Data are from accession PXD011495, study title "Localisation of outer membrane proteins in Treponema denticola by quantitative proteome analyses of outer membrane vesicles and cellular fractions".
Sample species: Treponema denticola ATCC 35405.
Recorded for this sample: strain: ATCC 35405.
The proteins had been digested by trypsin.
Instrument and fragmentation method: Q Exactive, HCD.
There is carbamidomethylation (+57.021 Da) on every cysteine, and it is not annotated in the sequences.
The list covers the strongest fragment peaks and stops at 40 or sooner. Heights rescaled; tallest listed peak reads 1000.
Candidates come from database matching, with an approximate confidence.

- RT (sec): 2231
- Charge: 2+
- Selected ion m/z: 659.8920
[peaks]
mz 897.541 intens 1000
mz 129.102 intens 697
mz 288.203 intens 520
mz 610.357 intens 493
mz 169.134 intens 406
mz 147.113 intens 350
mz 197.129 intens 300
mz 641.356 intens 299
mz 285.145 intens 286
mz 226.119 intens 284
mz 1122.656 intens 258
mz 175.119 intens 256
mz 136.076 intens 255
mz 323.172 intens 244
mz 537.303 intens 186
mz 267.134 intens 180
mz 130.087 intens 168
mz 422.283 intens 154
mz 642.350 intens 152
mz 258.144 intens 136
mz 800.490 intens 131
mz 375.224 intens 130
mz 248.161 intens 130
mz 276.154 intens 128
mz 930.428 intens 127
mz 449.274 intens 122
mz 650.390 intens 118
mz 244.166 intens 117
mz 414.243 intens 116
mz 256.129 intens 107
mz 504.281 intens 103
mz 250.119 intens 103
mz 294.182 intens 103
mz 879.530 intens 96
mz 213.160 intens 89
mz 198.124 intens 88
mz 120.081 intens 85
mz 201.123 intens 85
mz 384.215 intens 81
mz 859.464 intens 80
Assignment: VPPQPPVKDITK
Assignment confidence: 0.99
Alternative assignments: nothing close
Modifications: none | Calculated mass: 1317.7656 Da | Mass error: +2.9 ppm | Backbone bonds with an ion: 7 of 11 | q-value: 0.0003 | Protein's organism: Treponema denticola | Order taken from the database: P6-I10
Labelled peaks: 129.102 [y1-H2O], 130.087 [y1-NH3], 147.113 [y1], 169.134 [a2], 197.129 [b2], 198.124 [int(PQ-CO)], 226.119 [int(PQ)], 248.161 [y2], 294.182 [b3], 323.172 [int(PPQ)], 449.274 [y8²⁺], 537.303 [int(PPVKD)], 610.357 [y11²⁺], 650.390 [int(PPVKDI)], 800.490 [y7], 879.530 [y8-H2O], 897.541 [y8], 1122.656 [y10]